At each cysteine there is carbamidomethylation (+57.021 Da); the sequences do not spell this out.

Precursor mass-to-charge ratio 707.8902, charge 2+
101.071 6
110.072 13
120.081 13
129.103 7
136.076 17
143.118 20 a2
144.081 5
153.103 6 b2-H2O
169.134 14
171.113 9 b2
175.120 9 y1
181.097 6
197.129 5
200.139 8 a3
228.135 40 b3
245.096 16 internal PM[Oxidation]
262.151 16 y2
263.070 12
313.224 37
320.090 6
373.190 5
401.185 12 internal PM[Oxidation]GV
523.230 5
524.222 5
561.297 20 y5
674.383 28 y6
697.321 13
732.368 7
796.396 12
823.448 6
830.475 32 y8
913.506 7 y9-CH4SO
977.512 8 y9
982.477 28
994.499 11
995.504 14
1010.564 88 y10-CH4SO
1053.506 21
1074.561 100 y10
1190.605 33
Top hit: LGGIPM[Oxidation]GVIAVESR [99%]
Mods: oxidation on M6
Calculated mass: 1413.7650 Da
Error: +0.6 ppm
Bond coverage: 9 of 13
Order not fixed by the main ion series: L1-G2, G7-V8, A10-E12

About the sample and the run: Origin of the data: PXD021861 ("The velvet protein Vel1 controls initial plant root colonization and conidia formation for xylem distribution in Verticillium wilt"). The biological material was derived from Verticillium dahliae JR2. Experimental condition: strain: JR2; material: mycelium; medium: potato dextrose medium; time: 72 h growth; extract: GFP-Trap affinity pull-down. Protein digestion was performed with trypsin. Acquisition was done on Q Exactive HF. The software merged each recognised isotope cluster into one peak at charge 1.